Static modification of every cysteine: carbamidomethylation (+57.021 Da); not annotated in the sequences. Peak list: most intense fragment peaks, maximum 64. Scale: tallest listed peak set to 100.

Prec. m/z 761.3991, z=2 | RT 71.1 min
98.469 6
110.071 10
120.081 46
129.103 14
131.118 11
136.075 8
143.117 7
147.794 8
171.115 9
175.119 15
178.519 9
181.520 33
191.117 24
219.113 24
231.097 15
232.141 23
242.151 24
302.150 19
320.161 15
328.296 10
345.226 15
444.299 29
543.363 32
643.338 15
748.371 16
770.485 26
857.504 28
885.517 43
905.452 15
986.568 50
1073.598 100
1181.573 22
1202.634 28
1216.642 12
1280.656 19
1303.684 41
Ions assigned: y1 at 175.119; y2 at 232.141; y3 at 345.226; y4 at 444.299; y5 at 543.363; y7 at 770.485; y8 at 885.517; y9 at 986.568; y10 at 1073.598; y11 at 1202.634; y12 at 1303.684; b2 at 219.113; b3 at 320.161; y12-18^2+ at 643.338; b3-18 at 302.150; a2 at 191.117; internal TE at 231.097; Imm-F at 120.081
Top candidate: FATESTDNLVVLGR 0.99
Mods: none | Formula: C66H108N18O23 | Bond coverage: 11 of 13 | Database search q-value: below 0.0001 | Protein match: pyruvate kinase (PYKII, A0A125YUJ7) | Location: 942-955 | Organism: Toxoplasma gondii | Order not shown by the fragments: F1-A2, N8-L9

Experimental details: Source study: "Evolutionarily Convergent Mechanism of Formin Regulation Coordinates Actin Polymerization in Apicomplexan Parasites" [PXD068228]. Organism of origin: Toxoplasma gondii ME49. Recorded for this sample: strain: ME49; extract: in-gel tryptic digest. Peptides were produced with trypsin as the protease. Measured on Orbitrap Eclipse.